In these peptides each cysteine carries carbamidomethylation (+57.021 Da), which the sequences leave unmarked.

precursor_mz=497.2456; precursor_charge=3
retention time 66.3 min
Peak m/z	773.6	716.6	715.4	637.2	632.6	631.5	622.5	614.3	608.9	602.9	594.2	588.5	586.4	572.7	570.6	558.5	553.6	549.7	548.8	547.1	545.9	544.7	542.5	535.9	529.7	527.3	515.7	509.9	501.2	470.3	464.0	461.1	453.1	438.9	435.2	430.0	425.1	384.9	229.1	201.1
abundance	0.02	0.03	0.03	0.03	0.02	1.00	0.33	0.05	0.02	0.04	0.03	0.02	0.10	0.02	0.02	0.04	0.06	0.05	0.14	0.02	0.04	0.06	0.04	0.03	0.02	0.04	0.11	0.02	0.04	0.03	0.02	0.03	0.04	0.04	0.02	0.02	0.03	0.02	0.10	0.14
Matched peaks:
mz,ion
501.2,y4
614.3,y5 +L
715.4,y6 +T
602.9,y10 2+
631.5,y11 2+ +G
229.1,b2 +DL
438.9,b8 2+
622.5,y11-H2O 2+
201.1,a2
Peptide call: DLGVRYATLAHNC
Reliability: 99%
Molecular formula: C63H100N20O20S
Theoretical neutral mass: 1488.7143 Da
Bonds covered: 5 of 12
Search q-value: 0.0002
Protein: Uncharacterized dipeptidase C3A11.10c (SPAC3A11.10c, O14124)
Position in protein: 198-210
Protein's organism: Schizosaccharomyces pombe
Order not fixed by the main ion series: D1-L2, V4-A7, A10-C13

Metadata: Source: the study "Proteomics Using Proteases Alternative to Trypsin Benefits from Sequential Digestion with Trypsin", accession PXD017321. Organism of origin: Schizosaccharomyces pombe OY26. The sample: strain: oy26; material: whole cell lysate; extract: in-gel digest with AspN. Enzymatic digestion was performed using Asp-N. Instrument: LTQ Orbitrap Elite (fragmentation by CID). Expect fragment mass errors of up to 0.5 m/z.